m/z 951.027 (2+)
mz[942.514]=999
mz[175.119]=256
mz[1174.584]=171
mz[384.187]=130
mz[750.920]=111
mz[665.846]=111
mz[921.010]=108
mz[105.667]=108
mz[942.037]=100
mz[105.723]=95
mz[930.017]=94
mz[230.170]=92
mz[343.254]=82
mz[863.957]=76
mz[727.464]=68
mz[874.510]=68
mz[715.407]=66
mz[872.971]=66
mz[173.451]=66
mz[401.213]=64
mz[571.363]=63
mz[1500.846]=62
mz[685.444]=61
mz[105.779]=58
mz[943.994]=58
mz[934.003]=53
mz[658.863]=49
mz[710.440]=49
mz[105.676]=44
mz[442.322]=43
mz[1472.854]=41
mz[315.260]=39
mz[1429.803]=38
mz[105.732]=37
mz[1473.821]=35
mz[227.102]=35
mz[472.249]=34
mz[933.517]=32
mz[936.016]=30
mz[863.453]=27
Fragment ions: [(175.119, "y1"), (401.213, "y3"), (472.249, "y4"), (1174.584, "y10"), (665.846, "y11^2"), (343.254, "b1"), (442.322, "b2"), (571.363, "b3"), (727.464, "b4"), (658.863, "b9^2"), (1429.803, "b10"), (715.407, "b10^2"), (1500.846, "b11"), (750.920, "b11^2"), (863.957, "b13^2"), (384.187, "y3-NH3"), (710.440, "b4-NH3"), (315.260, "a1"), (942.514, "parent-NH3^2"), (227.102, "int. PE"), (230.170, "tag ion")]
Call: [+229.1629]-LVERPQNYSLAPER
Match confidence: high
Modifications: a TMT 6/10/11-plex tag on the N-terminus | Chemical formula: C81[13C]4H138N23[15N]O25 | Intensity explained: 69% | Bond coverage: 8 of 13 | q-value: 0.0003 | Observed mass: 1900.039 Da | Residues whose order the peaks leave open: P5-S9, P12-E13

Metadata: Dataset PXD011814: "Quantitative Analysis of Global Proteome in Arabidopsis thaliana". The sample analysed here came from Arabidopsis thaliana. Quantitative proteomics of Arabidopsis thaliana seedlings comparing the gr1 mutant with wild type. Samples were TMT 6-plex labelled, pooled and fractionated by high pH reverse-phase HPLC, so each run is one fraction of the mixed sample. The sample: material: seedling. The proteins were cleaved with trypsin. The measurements used Q Exactive as the mass spectrometer and HCD for fragmentation.